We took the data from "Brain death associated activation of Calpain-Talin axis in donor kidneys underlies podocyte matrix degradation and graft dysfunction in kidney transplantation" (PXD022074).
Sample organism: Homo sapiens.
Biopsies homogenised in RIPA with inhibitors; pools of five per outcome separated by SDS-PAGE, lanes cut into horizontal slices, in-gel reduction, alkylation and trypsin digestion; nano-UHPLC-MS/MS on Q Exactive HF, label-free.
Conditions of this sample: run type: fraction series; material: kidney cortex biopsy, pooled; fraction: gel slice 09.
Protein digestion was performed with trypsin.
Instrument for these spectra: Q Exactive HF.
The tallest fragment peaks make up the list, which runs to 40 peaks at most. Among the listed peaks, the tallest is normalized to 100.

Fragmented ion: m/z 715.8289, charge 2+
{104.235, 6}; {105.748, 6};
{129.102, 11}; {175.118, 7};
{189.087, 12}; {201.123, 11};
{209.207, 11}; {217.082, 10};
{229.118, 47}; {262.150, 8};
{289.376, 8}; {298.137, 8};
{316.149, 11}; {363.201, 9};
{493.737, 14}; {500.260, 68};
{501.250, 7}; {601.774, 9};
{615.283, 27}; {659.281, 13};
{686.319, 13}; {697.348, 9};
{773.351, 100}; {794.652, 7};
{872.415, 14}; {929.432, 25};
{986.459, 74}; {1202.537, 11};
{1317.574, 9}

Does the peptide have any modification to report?
Yep: deamidation on N10.

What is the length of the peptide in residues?
Peptide length = 14 residues.

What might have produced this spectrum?
- IDSEGGVSAN[+0.9840]HTSR	0.99

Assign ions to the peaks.
175.12 y1 +R
262.15 y2 +S
363.20 y3 +T
500.26 y4 +H
615.28 y5 +N[+0.9840]
686.32 y6 +A
773.35 y7 +S
872.42 y8 +V
929.43 y9 +G
986.46 y10 +G
493.74 y10++
1202.54 y12 +SE
601.77 y12++
1317.57 y13 +D
659.28 y13++
229.12 b2 +ID
316.15 b3 +S
298.14 b3-H2O
201.12 a2
189.09 internal-TS
217.08 internal-SE

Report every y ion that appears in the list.
y1, y2, y3, y4, y5, y6, y7, y8, y9, y10, y12 and y13.